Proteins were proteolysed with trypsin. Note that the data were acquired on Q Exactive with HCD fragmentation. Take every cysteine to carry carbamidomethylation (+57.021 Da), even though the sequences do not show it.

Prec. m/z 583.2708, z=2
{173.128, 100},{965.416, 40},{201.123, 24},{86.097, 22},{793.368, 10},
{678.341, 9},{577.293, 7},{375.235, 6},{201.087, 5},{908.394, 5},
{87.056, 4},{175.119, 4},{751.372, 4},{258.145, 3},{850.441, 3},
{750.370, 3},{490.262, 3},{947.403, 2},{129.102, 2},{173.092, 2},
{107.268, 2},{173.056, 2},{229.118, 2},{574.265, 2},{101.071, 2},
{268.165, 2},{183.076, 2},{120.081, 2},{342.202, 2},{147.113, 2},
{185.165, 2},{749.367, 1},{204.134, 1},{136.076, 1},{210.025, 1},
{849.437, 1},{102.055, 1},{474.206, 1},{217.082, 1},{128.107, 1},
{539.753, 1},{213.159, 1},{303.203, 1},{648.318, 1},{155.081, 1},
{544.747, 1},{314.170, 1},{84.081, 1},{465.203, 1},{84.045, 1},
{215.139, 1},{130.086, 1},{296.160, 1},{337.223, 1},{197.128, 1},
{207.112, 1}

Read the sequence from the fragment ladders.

The neutral mass is 1164.527 Da for the 2+ precursor at m/z 583.2708.

y series, read from the C-terminus, beginning at water plus a proton (19.018):
y1 175.119: +156.101 = R
y3 375.235: +200.116 = a gap that fits L/I + S, or T + V (order open)
y4 490.262: +115.027 = D
y5 577.293: +87.031 = S
y6 678.341: +101.048 = T
y7 793.368: +115.027 = D
y8 908.394: +115.026 = D
y9 965.416: +57.022 = G
Gap between the last y ion and the whole peptide (MH+): 200.12 = a gap that fits L/I + S, or T + V (order open)

b ladder (N-terminus first), start = proton (1.007):
b2 201.123: +200.116 = a gap that fits L/I + S, or T + V (order open)
b3 258.145: +57.022 = G

The steps fix <200.116>GDDTSD<200.116>R, where a mass stands for residues that they leave open.

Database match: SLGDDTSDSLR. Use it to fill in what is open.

200.116: SL, 200.116 by calculation
200.116: SL, 200.116 by calculation
The whole peptide comes to 1164.526 Da, against 1164.527 measured.

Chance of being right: 99%
Explained peaks: 173.128 [a2+], 965.416 [y9+], 201.123 [b2+], 86.097 [imm. L/I], 793.368 [y7+], 678.341 [y6+], 577.293 [y5+], 375.235 [y3+], 908.394 [y8+], 175.119 [y1+], 258.145 [b3+], 490.262 [y4+], 947.403 [y9-H2O+], 173.056 [GD internal], 574.265 [p-H2O++], 474.206 [y9-H2O++], 217.082 [DT internal], 539.753 [y10++]